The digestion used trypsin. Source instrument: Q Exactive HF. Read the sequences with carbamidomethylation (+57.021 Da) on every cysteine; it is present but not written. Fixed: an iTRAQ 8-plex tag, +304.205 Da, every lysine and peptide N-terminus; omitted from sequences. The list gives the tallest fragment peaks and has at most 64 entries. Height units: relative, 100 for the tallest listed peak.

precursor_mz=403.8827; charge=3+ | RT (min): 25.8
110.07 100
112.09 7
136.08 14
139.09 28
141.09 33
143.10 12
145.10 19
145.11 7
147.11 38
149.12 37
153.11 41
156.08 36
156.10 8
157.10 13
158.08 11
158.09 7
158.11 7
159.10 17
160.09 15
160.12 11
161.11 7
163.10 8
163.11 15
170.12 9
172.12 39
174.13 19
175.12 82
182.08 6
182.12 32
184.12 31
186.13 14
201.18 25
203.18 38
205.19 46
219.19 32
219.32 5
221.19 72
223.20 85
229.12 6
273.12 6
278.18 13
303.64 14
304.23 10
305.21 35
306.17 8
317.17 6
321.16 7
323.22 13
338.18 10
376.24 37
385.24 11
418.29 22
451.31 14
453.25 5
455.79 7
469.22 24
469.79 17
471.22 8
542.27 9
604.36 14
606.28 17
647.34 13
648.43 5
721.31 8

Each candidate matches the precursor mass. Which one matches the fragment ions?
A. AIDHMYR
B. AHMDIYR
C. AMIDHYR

A, i.e. AIDHMYR.

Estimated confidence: 99%
Explained peaks:
  175.12 y1 +R
  338.18 y2 +Y
  469.22 y3 +M
  606.28 y4 +H
  303.64 y4^2
  721.31 y5 +D
  604.36 b3 +AID
  158.09 y1-17
  321.16 y2-17
  110.07 Imm-H
  112.09 Imm-R-17
  136.08 Imm-Y